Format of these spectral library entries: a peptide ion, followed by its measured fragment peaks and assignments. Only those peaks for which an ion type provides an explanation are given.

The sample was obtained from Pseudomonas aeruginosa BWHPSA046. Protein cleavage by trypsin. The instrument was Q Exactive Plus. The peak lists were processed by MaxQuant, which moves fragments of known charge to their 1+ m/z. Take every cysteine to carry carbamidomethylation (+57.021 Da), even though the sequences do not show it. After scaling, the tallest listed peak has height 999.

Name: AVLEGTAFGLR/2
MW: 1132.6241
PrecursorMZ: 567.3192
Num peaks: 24
86.097 720 L/I immonium
120.081 181 F immonium
141.065 59 int GT-H2O
143.118 626 a2
158.093 33 y1-NH3
159.077 56 int GT
171.113 482 b2
175.119 177 y1
187.071 99 int EG
215.139 194 int LE-CO
243.133 198 int LE
284.196 127 b3
300.155 37 int LEG
345.225 73 y3
352.197 32 y7-H2O++
475.264 39 y4-NH3
492.292 112 y4
563.329 152 y5
664.379 129 y6
703.384 62 y7-H2O
721.397 999 y7
832.430 126 y8-H2O
850.439 815 y8
963.523 646 y9
Reliability: secure

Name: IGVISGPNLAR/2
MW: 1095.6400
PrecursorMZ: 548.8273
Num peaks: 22
86.097 884 L/I immonium
87.056 19 N immonium
143.118 405 a2
171.113 289 b2
173.129 49 int IS-CO
175.119 108 y1
185.165 92 int VI-CO
201.124 67 int IS
213.160 24 int VI
240.135 42 int ISG-H2O
242.188 20 a3
246.156 41 y2
258.146 46 int ISG
270.181 336 b3
314.182 15 y6++
357.215 31 int GVIS
414.239 31 y8++
570.332 143 y5
627.358 327 y6
714.389 999 y7
827.472 567 y8
983.557 202 y10
Reliability: secure